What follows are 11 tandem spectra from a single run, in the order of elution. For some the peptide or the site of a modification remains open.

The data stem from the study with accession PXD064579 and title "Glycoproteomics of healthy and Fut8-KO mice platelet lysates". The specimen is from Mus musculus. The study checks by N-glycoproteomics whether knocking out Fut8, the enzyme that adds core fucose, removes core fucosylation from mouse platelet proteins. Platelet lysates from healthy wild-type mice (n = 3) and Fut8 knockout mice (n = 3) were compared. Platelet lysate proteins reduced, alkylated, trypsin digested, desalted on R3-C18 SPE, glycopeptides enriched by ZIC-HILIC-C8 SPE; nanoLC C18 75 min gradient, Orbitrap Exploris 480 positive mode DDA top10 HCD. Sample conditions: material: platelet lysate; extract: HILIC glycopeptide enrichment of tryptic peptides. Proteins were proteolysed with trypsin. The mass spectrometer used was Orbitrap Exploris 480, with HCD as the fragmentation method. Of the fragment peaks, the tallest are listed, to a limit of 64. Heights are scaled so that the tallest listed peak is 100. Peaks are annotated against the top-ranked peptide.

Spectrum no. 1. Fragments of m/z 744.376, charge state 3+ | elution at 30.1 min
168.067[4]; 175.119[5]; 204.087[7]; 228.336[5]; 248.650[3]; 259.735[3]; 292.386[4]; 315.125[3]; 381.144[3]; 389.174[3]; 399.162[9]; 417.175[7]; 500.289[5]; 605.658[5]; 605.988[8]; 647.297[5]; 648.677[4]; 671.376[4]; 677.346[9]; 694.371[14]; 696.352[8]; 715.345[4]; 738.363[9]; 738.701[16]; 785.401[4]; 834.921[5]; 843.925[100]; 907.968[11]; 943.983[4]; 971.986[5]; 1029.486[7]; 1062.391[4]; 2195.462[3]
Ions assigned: y(1) +R = 175.119 | y(6) = 671.376 | y(9)^2 +ATR = 500.289 | y(13)^2 = 694.371 | y(16)^2 +PSD = 843.925 | y(17)^2 +K = 907.968 | y(20)^3 +SGA = 677.346 | y(21)^3 +G = 696.352 | b(6) = 417.175 | b(21)^2 = 971.986 | y(16)-H2O^2 = 834.921 | b(6)-H2O = 399.162 | p-H2O^3 = 738.363 | p-NH3^3 = 738.701
Candidate peptides: {"SGGSGAKPSDTASEATRPATLNR": 0.90}
Source protein: Eukaryotic translation initiation factor 4 gamma 1 (Eif4g1, Q6NZJ6)
Protein positions: 1102-1124
Organism: Mus musculus
Residues whose order the peaks leave open: S1-G2, S4-A6, P8-D10, T11-E14, A15-R17, P18-L21

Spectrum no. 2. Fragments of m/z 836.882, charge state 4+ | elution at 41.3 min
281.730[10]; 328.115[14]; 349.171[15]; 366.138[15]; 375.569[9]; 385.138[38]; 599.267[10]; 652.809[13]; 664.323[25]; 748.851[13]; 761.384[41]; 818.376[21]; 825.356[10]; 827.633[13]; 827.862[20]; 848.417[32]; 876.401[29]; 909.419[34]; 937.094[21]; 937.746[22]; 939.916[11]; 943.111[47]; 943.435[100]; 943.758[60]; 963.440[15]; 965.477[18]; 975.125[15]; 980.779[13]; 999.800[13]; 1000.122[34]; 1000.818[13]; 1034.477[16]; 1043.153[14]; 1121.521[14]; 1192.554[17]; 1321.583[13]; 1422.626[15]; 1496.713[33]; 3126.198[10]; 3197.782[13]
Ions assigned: y(3) +SDK = 349.171 | y(6) +PAF = 664.323 | y(7) +P = 761.384 | y(8) +S = 848.417 | y(9) +D = 963.440 | y(10) +A = 1034.477 | y(11) +S = 1121.521 | y(12) +A = 1192.554 | y(13) +E = 1321.583 | y(14) +T = 1422.626 | y(27)^3 = 909.419 | y(28)^3 +T = 943.111 | y(29)^3 +L = 980.779 | y(30)^3 +G = 999.800 | b(3)-H2O = 328.115 | b(4)-H2O = 385.138 | b(6)-H2O = 599.267
Candidate peptides: {"ESEGLTTSGNEKHDAGGIHTEASADSPPAFSDK isolated at M+2": 0.85}
Source protein: Tyrosine-protein phosphatase non-receptor type 12 (Ptpn12, P35831)
Protein positions: 709-741
Organism: Mus musculus
Residues whose order the peaks leave open: E1-E3, T7-H19, P28-F30, S31-K33

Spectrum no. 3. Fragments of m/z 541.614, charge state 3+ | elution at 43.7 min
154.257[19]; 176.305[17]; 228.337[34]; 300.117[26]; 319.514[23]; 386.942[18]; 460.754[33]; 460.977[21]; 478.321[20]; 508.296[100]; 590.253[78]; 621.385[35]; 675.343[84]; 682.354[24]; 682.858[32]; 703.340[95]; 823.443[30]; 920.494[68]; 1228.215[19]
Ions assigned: y(4) = 508.296 | y(5) +I = 621.385 | y(7) +SD = 823.443 | y(8) +P = 920.494 | y(8)^2 = 460.754 | b(6) = 590.253 | b(7) +L = 703.340 | a(7) = 675.343 | internal PSD = 300.117
Candidate peptides: {"RSSDSGLPSDIPHVR": 0.90}
Source protein: Trem-like transcript 1 protein (Treml1, Q8K558)
Protein positions: 227-241
Organism: Mus musculus
Residues whose order the peaks leave open: R1-G6, S9-D10, P12-R15

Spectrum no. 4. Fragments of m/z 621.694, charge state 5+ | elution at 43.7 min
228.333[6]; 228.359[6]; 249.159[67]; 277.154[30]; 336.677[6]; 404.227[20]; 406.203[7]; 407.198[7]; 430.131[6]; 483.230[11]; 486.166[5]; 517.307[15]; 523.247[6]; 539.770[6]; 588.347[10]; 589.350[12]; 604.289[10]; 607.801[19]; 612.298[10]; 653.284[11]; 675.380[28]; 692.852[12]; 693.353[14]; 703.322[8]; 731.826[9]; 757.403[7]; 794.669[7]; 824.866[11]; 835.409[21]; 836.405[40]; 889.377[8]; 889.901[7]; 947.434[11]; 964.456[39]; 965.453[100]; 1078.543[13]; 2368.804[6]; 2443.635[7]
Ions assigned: y(5) = 653.284 | y(11)^2 = 607.801 | y(13)^2 +GL = 692.852 | b(14)^2 = 703.322 | b(15)^2 +G = 731.826 | b(17)^2 +EG = 824.866 | y(13)^2 M+1 = 693.353
Candidate peptides: {"C(cam)SSC(cam)KRPITGGSGGGEGAGLGGGKYVSFEDR isolated at M+1": 0.60}

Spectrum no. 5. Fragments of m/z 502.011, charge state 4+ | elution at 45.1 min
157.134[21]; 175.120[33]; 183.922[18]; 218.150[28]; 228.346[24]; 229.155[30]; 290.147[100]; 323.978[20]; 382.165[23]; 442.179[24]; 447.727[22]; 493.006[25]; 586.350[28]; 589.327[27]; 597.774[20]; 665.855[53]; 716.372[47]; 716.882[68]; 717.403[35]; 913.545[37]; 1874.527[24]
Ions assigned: y(2) +AK = 218.150 | y(5) +ELE = 589.327 | y(6) +K = 717.403 | y(8) +PV = 913.545 | y(11)^2 +C(cam)EK = 665.855 | y(12)^2 +T = 716.372 | b(4)-H2O = 442.179
Candidate peptides: {"QEMALTC(cam)EKPVKELEAK isolated at M+1": 0.90}
Source protein: Multimerin-1 (Mmrn1, B2RPV6)
Protein positions: 452-468
Organism: Mus musculus
Residues whose order the peaks leave open: Q1-L5, C7-K9, P10-V11, E13-E15, A16-K17

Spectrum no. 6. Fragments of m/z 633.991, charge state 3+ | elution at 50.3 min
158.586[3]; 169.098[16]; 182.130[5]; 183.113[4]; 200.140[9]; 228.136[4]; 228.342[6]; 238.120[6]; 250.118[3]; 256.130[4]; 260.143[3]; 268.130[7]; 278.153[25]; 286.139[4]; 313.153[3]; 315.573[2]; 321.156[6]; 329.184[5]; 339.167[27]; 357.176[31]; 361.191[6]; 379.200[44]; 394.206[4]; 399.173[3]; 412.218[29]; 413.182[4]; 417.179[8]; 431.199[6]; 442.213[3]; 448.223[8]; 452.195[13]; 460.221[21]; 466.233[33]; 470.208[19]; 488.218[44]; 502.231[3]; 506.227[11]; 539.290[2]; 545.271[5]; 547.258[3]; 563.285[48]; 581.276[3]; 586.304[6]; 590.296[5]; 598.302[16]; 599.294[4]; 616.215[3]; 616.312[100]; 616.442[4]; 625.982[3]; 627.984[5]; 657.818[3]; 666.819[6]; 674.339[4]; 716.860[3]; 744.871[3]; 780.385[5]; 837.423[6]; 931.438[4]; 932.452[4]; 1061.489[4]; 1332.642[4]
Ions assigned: y(3) +QYR = 466.233 | y(5) +HA = 674.339 | y(8) +EQ(deam)E = 1061.489 | y(11) +GTL = 1332.642 | y(11)^2 = 666.819 | y(13)^2 +GV = 744.871 | y(14)^2 +A = 780.385 | b(2) +QV = 228.136 | y(2)-NH3 = 321.156 | y(11)-H2O^2 = 657.818 | a(2) = 200.140 | p-H2O^3 = 627.984
Candidate peptides: {"QVIAGVGTLEQ(deam)EHAQYR": 0.35}

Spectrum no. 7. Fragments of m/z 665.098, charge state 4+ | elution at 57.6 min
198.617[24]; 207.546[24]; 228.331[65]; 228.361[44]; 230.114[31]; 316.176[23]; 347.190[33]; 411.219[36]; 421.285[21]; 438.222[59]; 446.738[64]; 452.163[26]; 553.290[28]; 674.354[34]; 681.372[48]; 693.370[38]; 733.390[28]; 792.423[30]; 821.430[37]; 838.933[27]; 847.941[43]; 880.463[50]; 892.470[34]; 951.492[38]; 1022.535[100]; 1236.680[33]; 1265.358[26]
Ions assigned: y(7) = 681.372 | y(9) +AQ = 880.463 | y(10) +A = 951.492 | y(11) +A = 1022.535 | y(13) +TI = 1236.680 | y(15)^2 +TQ = 733.390 | y(18)^2 +ASA = 847.941 | b(6) = 693.370 | b(6)^2 = 347.190 | b(7) +Q = 821.430 | b(7)^2 = 411.219 | b(8) +A = 892.470 | b(8)^2 = 446.738 | y(14)-NH3^2 = 674.354 | y(18)-H2O^2 = 838.933 | b(8)-NH3^2 = 438.222 | internal TQ = 230.114
Candidate peptides: {"LEHAAK(carb)QAAASATQTIAAAQHAASAPK": 0.40}

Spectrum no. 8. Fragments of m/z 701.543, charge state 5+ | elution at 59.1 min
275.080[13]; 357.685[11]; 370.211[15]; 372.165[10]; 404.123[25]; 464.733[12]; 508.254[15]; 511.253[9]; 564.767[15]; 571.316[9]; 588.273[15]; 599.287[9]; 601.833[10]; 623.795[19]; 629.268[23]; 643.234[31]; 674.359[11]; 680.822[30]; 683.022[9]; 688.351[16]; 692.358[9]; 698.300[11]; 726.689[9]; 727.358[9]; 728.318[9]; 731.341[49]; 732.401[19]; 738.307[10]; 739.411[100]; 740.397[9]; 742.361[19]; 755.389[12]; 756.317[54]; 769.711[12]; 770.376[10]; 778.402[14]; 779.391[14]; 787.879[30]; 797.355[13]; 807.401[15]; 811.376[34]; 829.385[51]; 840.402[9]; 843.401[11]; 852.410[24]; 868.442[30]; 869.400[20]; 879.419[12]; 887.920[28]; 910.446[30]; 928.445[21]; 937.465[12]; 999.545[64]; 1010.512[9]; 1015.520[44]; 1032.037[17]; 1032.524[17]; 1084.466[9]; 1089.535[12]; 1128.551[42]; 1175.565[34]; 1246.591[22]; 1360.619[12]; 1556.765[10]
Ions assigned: y(14)^2 = 778.402 | y(19)^3 = 688.351 | y(20)^2 +D = 1089.535 | y(20)^3 = 726.689 | y(21)^3 +E = 769.711 | y(22)^3 +I = 807.401 | b(6) = 643.234 | b(7) +I = 756.317 | b(8) +L = 869.400 | b(11)^2 +TNI = 599.287 | b(7)-H2O = 738.307 | a(7) = 728.318
Candidate peptides: {"THSDSDILTNIEDPSSHVPEFSSSSKTSTVKK(carb)": 0.20, "THSDSDILTNIEDPSSHVPEFSSSSKTSTVK(carb)K": 0.10, "THSDSDILTNIEDPSSHVPEFSSSSK(carb)TSTVKK": 0.05}
The doubt is over which residue is modified.

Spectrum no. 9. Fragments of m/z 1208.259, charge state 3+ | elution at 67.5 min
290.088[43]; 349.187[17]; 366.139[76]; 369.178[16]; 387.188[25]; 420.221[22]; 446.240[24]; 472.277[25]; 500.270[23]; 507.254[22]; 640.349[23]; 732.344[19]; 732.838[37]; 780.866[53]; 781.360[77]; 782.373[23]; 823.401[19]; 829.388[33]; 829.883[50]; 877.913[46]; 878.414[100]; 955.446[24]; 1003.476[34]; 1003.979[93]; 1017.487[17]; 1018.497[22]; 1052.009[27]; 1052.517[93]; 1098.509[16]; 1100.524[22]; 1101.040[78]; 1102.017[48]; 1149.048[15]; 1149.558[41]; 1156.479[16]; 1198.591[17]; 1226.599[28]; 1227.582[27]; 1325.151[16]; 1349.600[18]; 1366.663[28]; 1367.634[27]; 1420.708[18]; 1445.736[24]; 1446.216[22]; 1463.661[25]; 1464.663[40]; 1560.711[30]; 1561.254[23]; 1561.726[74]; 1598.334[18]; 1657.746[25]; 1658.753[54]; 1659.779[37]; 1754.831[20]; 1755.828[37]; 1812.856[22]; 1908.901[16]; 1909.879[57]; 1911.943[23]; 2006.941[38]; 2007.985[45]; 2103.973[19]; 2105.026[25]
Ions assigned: y(36)^2 = 1754.831 | b(17) = 1755.828 | b(17)^2 = 878.414 | b(20) +PPG = 2006.941 | b(20)^2 = 1003.979 | b(21) +P = 2103.973 | b(21)^2 = 1052.517 | b(22)^2 +P = 1101.040 | b(25)^2 +GPP = 1226.599 | y(22)-H2O^2 = 1017.487 | b(13)-H2O = 1366.663 | b(13)-NH3 = 1367.634 | internal PPGP = 349.187 | internal PPGPP = 446.240
Candidate peptides: {"ITTSQTTDERGPPGEQGPPGPPGPPGVPGIDGIDGDR isolated at M+1": 0.30}

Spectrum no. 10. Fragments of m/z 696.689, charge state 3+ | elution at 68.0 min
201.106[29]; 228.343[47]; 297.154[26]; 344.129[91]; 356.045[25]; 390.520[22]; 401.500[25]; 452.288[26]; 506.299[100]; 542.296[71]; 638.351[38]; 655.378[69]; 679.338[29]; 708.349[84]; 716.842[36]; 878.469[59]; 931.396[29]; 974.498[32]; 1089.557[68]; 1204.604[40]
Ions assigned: y(4) = 506.299 | y(6) +SD = 708.349 | y(8) +GL = 878.469 | y(10) +PN = 1089.557 | y(11) +D = 1204.604 | y(13)^2 +PM = 716.842 | b(5) = 542.296 | b(6) +I = 655.378 | y(9)-H2O = 974.498 | b(3)-H2O = 297.154 | b(6)-NH3 = 638.351 | internal PMD = 344.129
Candidate peptides: {"DAKNLIPMDPNGLSDPYVK isolated at M+1": 0.90}
Source protein: Protein kinase C alpha type (Prkca, P20444)
Protein positions: 179-197
Organism: Mus musculus
Residues whose order the peaks leave open: D1-L5, P7-M8, P10-N11, G12-L13, S14-D15, P16-K19

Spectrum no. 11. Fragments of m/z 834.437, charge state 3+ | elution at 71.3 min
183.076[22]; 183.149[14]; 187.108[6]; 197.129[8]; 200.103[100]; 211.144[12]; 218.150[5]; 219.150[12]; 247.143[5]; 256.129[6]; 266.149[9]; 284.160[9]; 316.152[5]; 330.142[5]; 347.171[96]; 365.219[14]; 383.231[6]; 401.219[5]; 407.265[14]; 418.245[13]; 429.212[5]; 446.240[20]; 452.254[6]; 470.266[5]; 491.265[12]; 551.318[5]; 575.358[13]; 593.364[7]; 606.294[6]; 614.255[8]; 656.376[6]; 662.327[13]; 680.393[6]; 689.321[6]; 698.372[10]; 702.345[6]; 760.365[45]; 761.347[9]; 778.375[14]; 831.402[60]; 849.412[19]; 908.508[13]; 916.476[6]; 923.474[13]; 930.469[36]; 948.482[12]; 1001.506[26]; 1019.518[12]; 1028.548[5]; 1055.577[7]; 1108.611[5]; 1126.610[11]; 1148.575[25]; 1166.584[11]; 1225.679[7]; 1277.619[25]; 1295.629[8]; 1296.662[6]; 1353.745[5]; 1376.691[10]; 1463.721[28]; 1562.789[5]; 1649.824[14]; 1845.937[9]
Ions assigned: -
Candidate peptides: no confident match